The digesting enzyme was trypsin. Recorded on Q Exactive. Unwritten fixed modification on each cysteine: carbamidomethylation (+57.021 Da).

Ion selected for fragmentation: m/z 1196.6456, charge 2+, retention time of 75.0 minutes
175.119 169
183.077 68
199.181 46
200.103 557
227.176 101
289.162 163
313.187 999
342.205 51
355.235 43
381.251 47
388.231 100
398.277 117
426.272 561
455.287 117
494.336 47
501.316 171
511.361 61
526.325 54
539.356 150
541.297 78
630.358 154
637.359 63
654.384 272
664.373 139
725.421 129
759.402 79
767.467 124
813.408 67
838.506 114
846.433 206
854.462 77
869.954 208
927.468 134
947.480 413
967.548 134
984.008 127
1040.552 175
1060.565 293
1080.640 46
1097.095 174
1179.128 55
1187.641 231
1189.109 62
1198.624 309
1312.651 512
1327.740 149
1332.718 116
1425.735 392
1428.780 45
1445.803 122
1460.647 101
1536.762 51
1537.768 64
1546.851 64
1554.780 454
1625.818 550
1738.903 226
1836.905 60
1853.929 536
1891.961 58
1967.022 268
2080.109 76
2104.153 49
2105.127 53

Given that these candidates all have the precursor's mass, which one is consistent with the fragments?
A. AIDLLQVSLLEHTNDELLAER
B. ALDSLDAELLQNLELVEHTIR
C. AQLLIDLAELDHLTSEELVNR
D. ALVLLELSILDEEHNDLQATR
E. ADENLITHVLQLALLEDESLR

Selected: C, AQLLIDLAELDHLTSEELVNR.

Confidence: 0.99
Fragment matches:
y1 175.119
b2-NH3 183.077
int. LL-CO 199.181
b2 200.103
int. LL 227.176
y2 289.162
b3 313.187
int. LID 342.205
int. QLL 355.235
y3 388.231
a4 398.277
b4 426.272
int. LLID 455.287
y4 501.316
a5 511.361
b5 539.356
y5 630.358
b6-NH3 637.359
b6 654.384
y6 759.402
b7 767.467
y14++ 813.408
b8 838.506
y7 846.433
y15++ 869.954
y16++ 927.468
y8 947.480
b9 967.548
y17++ 984.008
y18++ 1040.552
y9 1060.565
b10 1080.640
y19++ 1097.095
p-H2O++ 1187.641
y11 1312.651
b12 1332.718
y12 1425.735
b13-NH3 1428.780
b13 1445.803
y13-H2O 1536.762
y13-H2O iso1 1537.768
b14 1546.851
y13 1554.780
y14 1625.818
y15 1738.903
y16-NH3 1836.905
y16 1853.929
b17 1891.961
y17 1967.022
y18 2080.109